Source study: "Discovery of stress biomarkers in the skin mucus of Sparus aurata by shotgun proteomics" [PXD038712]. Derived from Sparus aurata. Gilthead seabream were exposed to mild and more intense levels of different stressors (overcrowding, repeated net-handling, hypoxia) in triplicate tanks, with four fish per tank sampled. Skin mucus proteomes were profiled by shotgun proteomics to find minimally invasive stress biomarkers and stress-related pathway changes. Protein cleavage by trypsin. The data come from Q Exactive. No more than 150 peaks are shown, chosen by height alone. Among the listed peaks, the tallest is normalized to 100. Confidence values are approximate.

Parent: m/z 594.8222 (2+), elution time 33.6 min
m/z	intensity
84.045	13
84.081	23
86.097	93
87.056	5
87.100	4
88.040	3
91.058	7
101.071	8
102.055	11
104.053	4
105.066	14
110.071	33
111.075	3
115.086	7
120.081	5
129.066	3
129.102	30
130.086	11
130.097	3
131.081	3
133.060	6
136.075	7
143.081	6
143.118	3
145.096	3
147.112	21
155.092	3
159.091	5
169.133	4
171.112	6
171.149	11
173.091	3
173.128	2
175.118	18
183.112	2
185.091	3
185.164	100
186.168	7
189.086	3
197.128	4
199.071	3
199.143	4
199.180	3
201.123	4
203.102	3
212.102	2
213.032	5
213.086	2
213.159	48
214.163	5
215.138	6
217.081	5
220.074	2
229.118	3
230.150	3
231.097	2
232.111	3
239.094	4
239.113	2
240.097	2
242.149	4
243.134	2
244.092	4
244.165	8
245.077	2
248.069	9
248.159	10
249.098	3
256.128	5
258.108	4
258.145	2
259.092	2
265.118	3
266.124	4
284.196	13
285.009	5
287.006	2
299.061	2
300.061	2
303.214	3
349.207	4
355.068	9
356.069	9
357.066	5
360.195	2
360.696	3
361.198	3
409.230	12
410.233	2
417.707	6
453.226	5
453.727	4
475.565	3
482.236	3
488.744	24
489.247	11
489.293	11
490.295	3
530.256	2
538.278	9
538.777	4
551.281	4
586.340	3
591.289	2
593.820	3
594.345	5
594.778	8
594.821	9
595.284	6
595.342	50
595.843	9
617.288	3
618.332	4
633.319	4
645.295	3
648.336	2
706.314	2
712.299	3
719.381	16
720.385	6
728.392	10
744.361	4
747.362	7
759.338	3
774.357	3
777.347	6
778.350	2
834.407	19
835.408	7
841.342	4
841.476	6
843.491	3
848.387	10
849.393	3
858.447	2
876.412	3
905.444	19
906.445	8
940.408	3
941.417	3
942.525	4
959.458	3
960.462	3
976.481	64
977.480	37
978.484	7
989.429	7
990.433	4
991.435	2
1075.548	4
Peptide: LVAADTEWRK (confidence 0.99)
Mods: none
Explained intensity: 59%
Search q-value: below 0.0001
Organism: Sparus aurata
Measured neutral mass: 1187.630 Da
Peak assignments:
ion	m/z
y1	147.11
y2	303.21
y3	489.29
y4	618.33
y5	719.38
y5²⁺	360.20
y6	834.41
y6²⁺	417.71
y7	905.44
y7²⁺	453.23
y8	976.48
y8²⁺	488.74
y9	1075.55
y9²⁺	538.28
b2	213.16
b3	284.20
y1-H2O	129.10
y1-NH3	130.09
y8-NH3	959.46
a2	185.16
precursor²⁺	594.82
internal AA-CO	115.09
internal AA	143.08
internal VA-CO	143.12
internal VA	171.11
internal DT-CO	189.09
internal DT-H2O	199.07
internal TE-CO	203.10
internal TE-H2O	213.09
internal DT	217.08
internal TE	231.10
internal VAA	242.15
internal AAD	258.11
E-H2O immonium	84.05
K-NH3 immonium	84.08
L/I immonium	86.10
D immonium	88.04
E immonium	102.06
W immonium	159.09
L/I immonium M+1	87.10
a2 M+1	186.17
b2 M+1	214.16
y7²⁺ M+1	453.73
y8²⁺ M+1	489.25
y3 M+1	490.30
y9²⁺ M+1	538.78
y5 M+1	720.39
y6 M+1	835.41
y7 M+1	906.45
y8-NH3 M+1	960.46
y8 M+1	977.48
y8 M+2	978.48